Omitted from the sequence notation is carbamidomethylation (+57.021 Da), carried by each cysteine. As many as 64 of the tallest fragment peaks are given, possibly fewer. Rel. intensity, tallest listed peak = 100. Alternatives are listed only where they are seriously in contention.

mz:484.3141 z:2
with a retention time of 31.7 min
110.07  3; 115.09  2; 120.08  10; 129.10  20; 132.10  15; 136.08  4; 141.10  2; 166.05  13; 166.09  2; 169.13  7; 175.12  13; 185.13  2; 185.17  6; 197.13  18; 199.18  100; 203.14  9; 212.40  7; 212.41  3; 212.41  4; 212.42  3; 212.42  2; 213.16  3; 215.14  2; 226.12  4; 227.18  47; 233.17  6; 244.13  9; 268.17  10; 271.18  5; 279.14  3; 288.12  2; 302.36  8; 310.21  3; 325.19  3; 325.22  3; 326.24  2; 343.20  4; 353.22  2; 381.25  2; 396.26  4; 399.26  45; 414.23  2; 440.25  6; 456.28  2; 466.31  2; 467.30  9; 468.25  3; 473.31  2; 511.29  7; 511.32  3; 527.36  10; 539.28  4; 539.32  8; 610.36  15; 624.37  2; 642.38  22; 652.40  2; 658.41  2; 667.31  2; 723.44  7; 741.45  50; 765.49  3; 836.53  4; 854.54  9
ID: LLVDKPVAL
ID confidence: confident
Monoisotopic mass: 966.6114 Da
Intensity explained: 68%
Bonds covered: 7 of 8
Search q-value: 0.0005
Measured neutral mass: 966.614 Da
Residues whose order the peaks leave open: P6-V7
Marked peaks:
110.07  3 [n/a]; 115.09  2 [n/a]; 120.08  10 [n/a]; 129.10  20 [n/a]; 132.10  15 [y1]; 136.08  4 [n/a]; 141.10  2 [n/a]; 166.05  13 [n/a]; 166.09  2 [n/a]; 169.13  7 [internal PV-CO]; 175.12  13 [n/a]; 185.13  2 [y2-H2O]; 185.17  6 [internal LV-CO]; 197.13  18 [internal PV]; 199.18  100 [a2]; 203.14  9 [y2]; 212.40  7 [n/a]; 212.41  3 [n/a]; 212.41  4 [n/a]; 212.42  3 [n/a]; 212.42  2 [n/a]; 213.16  3 [internal LV]; 215.14  2 [n/a]; 226.12  4 [n/a]; 227.18  47 [b2]; 233.17  6 [n/a]; 244.13  9 [internal DK]; 268.17  10 [internal PVA]; 271.18  5 [n/a]; 279.14  3 [n/a]; 288.12  2 [n/a]; 302.36  8 [n/a]; 310.21  3 [n/a]; 325.19  3 [n/a]; 325.22  3 [internal KPV]; 326.24  2 [b3]; 343.20  4 [internal VDK]; 353.22  2 [n/a]; 381.25  2 [y4-H2O]; 396.26  4 [internal KPVA]; 399.26  45 [y4]; 414.23  2 [n/a]; 440.25  6 [internal VDKP]; 456.28  2 [internal LVDK]; 466.31  2 [n/a]; 467.30  9 [n/a]; 468.25  3 [n/a]; 473.31  2 [n/a]; 511.29  7 [n/a]; 511.32  3 [n/a]; 527.36  10 [y5]; 539.28  4 [n/a]; 539.32  8 [n/a]; 610.36  15 [n/a]; 624.37  2 [y6-H2O]; 642.38  22 [y6]; 652.40  2 [n/a]; 658.41  2 [n/a]; 667.31  2 [n/a]; 723.44  7 [y7-H2O]; 741.45  50 [y7]; 765.49  3 [b7]; 836.53  4 [b8]; 854.54  9 [y8]

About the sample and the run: The sample is from Legionella pneumophila. Proteolysis was carried out with trypsin. Precursors were fragmented using HCD; instrument: Q Exactive.